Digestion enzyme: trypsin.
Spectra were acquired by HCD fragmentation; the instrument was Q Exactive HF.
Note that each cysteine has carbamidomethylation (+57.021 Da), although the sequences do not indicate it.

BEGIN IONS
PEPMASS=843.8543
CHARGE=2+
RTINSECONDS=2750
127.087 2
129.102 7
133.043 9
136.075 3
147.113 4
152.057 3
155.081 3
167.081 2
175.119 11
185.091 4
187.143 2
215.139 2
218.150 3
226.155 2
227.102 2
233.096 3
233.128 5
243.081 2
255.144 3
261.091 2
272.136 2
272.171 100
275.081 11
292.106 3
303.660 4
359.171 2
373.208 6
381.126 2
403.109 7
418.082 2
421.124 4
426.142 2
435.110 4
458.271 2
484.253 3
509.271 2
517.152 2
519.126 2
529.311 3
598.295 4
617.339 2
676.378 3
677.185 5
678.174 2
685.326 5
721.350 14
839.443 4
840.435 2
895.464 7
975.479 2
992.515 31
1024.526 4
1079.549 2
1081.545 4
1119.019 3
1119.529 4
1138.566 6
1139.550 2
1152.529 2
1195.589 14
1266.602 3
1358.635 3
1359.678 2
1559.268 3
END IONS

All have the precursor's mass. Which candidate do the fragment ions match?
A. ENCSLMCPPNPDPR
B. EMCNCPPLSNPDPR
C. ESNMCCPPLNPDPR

B fits best. The b and y ions that match come to 4 for A, 9 for B and 4 for C.

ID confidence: 99%
Assignments:
ion	m/z
imm(C(cam))	133.043
y1	175.119
a2	233.096
b2-H2O	243.081
y2-NH3	255.144
b2	261.091
y2	272.171
int. CN	275.081
b3-H2O	403.109
b3	421.124
int. CNC	435.110
y4	484.253
int. PPLSN	509.271
b4-H2O	517.152
y5	598.295
b5-H2O	677.185
b5-NH3	678.174
y6	685.326
y8	895.464
y9	992.515